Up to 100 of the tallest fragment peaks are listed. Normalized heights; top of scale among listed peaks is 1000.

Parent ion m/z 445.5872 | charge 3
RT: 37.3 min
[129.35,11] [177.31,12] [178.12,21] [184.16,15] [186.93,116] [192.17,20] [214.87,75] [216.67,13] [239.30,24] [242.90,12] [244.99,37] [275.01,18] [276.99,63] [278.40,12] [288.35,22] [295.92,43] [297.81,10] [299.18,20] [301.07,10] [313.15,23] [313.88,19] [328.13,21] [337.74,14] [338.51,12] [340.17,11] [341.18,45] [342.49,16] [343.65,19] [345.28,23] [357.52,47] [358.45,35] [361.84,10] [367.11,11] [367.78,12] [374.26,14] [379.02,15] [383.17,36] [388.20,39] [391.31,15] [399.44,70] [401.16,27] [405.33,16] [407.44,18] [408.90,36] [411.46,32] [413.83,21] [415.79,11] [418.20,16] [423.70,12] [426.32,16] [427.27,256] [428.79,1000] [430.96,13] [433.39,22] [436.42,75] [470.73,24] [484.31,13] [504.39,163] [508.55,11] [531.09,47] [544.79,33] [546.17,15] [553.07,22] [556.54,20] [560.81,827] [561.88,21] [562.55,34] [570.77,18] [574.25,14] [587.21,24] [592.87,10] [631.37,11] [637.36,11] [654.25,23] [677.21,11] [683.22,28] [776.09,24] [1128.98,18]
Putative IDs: {"DVLLNKVWGYK": "90%"}
PTMs: none; Elemental formula: C64H99N15O16; Theoretical neutral mass: 1333.7394 Da; From protein: DNA-binding response OmpR family regulator (C8U37_10722, A0A2T5ILF3); Location: 183-193; Organism: Trichococcus patagoniensis; Stretches of unproven order: D1-V2, L4-K6, V7-K11
Assignments:
  186.93 a2
  328.13 b3
  504.39 y8²⁺ or b9-H2O²⁺
  560.81 y9²⁺
  683.22 b6

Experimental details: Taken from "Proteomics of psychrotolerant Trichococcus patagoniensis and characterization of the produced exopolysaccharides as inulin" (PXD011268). Organism: Trichococcus patagoniensis. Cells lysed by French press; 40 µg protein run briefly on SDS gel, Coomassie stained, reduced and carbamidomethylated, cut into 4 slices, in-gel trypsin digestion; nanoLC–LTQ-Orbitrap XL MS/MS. Recorded for this sample: strain: DSM 18806T; material: cells; treatment: growth at 30 °C; extract: French press lysate, in-gel tryptic digest; fraction: gel slice c. Proteolysis was carried out with trypsin. The peptide ions were fragmented by CID. MS2 resolution: low (0.5 m/z tolerance).